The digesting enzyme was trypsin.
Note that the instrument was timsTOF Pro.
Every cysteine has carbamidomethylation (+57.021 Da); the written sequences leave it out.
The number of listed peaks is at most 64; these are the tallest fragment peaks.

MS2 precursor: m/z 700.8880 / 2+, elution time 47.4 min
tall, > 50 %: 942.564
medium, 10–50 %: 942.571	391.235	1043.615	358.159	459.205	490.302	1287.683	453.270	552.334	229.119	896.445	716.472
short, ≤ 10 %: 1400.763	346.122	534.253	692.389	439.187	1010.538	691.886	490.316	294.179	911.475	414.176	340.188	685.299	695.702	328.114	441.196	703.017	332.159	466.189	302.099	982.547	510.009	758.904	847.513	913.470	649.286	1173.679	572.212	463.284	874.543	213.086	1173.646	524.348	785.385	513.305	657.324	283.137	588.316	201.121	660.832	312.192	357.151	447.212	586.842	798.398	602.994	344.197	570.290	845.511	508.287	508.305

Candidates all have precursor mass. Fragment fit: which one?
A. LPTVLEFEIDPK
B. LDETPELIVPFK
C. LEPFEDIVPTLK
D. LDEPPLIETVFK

B fits best. Count the b and y ions that match: 3 for A, 16 for B, 2 for C and 6 for D.

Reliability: confident, 99%
Interpreted peaks:
m/z 294.179: y2 +FK
m/z 391.235: y3 +P
m/z 490.302: y4 +V
m/z 716.472: y6 +LI
m/z 845.511: y7 +E
m/z 942.564: y8 +P
m/z 1043.615: y9 +T
m/z 586.842: y10++ +E
m/z 1287.683: y11 +D
m/z 229.119: b2 +LD
m/z 358.159: b3 +E
m/z 459.205: b4 +T
m/z 685.299: b6 +PE
m/z 798.398: b7 +L
m/z 911.475: b8 +I
m/z 1010.538: b9 +V
m/z 513.305: y9-H2O++
m/z 441.196: b4-H2O
m/z 201.121: a2
m/z 982.547: a9
m/z 691.886: parent-H2O++
m/z 1400.763: parent
m/z 328.114: DET-H2O internal
m/z 340.188: PEL internal
m/z 344.197: VPF internal
m/z 346.122: DET internal
m/z 453.270: PELI internal
m/z 692.389: parent-H2O++ 13C